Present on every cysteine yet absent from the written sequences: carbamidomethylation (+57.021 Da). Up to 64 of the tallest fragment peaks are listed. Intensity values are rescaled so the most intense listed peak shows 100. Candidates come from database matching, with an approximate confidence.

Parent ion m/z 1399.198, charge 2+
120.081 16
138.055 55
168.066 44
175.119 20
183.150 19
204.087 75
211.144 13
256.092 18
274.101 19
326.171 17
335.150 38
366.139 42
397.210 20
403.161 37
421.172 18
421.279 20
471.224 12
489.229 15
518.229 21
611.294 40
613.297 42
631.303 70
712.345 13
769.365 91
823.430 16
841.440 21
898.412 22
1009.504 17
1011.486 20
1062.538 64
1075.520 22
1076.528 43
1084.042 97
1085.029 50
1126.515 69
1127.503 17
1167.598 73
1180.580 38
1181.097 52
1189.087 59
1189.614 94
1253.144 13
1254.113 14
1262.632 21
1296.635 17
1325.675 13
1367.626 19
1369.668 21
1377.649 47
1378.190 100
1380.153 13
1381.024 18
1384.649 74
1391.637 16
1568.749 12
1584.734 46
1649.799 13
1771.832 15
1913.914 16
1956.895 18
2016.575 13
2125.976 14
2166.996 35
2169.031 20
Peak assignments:
  175.119 y1
  335.150 y2
  611.294 y4
  712.345 y5
  769.365 y6
  898.412 y7
  1011.486 y8
  1126.515 y9
  1384.649 y11
  1956.895 y17
  1084.042 y19 2+
  1189.087 y21 2+
  1262.632 y22 2+
  274.101 b3
  421.172 b4
  518.229 b5
  631.303 b6
  841.440 b8
  1367.626 y11-NH3
  1075.520 y19-NH3 2+
  1180.580 y21-NH3 2+
  1254.113 y22-NH3 2+
  256.092 b3-H2O
  403.161 b4-H2O
  613.297 b6-H2O
  823.430 b8-H2O
  1009.504 b10-H2O
  1296.635 b13-H2O
  2169.031 b21-H2O
  1085.029 b21-H2O 2+
  183.150 int PL-CO
  211.144 int PL
  397.210 int PIGE
  421.279 int PLPI
  120.081 imm(F)
Ranking: {"DGTFPLPIGESVTVTR[Deamidated]DLEGTYLCR": "90%"}
Theoretical neutral mass: 2796.3640 Da
Matched intensity: 53%
Neutral mass: 2796.381 Da
Residues whose order the peaks leave open: D1-T3, P7-I8, G9-V14, T15-R16, Y22-L23

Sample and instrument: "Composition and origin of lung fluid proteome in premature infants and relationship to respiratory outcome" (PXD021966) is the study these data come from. The biological material was derived from Homo sapiens. Global proteomics of tracheal aspirate and plasma from intubated extremely premature infants with lung injury, to find the composition and origin of lung fluid proteins and candidate biomarkers of later respiratory outcome. This deposit contains tracheal aspirate and plasma runs from different infants. Sample details: material: tracheal aspirate; clinical group: intubated premature infant with lung injury. Digestion protease: trypsin. Mass spectrometer: Q Exactive. Fragmentation method: HCD.